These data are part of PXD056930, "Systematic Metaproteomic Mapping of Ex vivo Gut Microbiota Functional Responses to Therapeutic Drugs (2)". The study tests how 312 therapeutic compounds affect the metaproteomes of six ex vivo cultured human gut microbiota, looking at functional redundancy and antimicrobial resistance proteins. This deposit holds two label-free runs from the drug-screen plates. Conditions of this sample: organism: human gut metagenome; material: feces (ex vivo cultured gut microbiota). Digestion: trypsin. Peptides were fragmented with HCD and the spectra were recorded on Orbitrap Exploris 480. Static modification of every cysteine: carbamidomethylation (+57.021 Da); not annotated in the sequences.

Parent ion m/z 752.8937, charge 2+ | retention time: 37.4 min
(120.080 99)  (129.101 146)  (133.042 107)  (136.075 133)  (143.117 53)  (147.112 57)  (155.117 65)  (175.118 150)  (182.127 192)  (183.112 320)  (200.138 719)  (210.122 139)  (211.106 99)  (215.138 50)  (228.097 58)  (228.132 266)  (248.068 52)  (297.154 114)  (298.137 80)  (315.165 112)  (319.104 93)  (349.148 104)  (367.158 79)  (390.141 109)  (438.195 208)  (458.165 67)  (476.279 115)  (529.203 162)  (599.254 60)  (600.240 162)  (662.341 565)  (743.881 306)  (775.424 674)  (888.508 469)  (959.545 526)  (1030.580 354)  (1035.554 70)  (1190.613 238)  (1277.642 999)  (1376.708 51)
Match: QVSCAAIIGETLSR - 0.99
Modifications: only the fixed ones
Formula: C62H109N19O22S
Calculated monoisotopic mass: 1503.7715 Da
Share of listed intensity explained: 81%
Cleavages seen: 10 of 13
Neutral mass: 1503.773 Da
Order not fixed by the main ion series: G9-E10, T11-S13
What each peak is: 133.04 is immonium C(cam), 175.12 is y1, 200.14 is a2, 210.12 is b2-H2O, 211.11 is b2-NH3, 215.14 is internal TL, 228.13 is b2, 248.07 is internal SC, 297.15 is b3-H2O, 298.14 is b3-NH3, 315.17 is b3, 319.10 is internal SCA, 390.14 is internal SCAA, 458.17 is b4-NH3, 476.28 is y4, 529.20 is b5-NH3, 599.25 is b6-H2O, 600.24 is b6-NH3, 662.34 is y6, 743.88 is p-H2O^2, 775.42 is y7, 888.51 is y8, 959.55 is y9, 1030.58 is y10, 1190.61 is y11, 1277.64 is y12, 1376.71 is y13